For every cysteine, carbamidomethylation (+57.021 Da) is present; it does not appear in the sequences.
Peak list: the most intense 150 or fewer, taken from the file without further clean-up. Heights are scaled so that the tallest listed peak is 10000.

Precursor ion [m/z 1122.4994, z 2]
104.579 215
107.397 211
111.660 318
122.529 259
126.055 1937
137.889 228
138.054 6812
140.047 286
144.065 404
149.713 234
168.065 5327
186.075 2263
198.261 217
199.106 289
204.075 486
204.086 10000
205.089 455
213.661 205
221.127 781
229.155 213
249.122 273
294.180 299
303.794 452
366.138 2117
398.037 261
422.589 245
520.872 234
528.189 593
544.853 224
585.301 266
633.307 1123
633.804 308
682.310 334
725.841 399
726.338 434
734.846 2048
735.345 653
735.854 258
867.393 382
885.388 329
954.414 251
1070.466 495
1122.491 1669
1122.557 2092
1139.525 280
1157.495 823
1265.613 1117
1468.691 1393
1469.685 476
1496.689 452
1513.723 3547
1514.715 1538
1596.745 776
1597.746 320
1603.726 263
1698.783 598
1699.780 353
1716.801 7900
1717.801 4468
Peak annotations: 682.31 is y(6) | 867.39 is y(8) | 954.41 is y(9) | 1265.61 is y(12) | 633.31 is y(12)(2+) | 249.12 is b(2) | 1139.53 is b(11) | 221.13 is a(2) | 138.05 is HexNAc fragment | 144.07 is HexNAc fragment | 168.07 is HexNAc-2H2O | 186.08 is HexNAc-H2O | 204.09 is HexNAc | 366.14 is HexHexNAc | 528.19 is Hex2HexNAc | 1513.72 is Y0 | 1716.80 is Y1 | 1122.49 is p(2+) | 199.11 is int PT | 205.09 is HexNAc iso1 | 633.80 is y(12)(2+) iso1 | 1514.72 is Y0 iso1 | 1717.80 is Y1 iso1
Peptide matches:
1) TFPTLSGQGSYNN(HexNAc2Hex2)K - 90%

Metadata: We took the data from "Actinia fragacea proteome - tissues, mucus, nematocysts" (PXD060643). Source organism: Actinia fragacea. Conditions of this sample: extract: SDT buffer protein extract, trypsin digest. The enzyme used for digestion was trypsin. The peptides were measured on Q Exactive HF.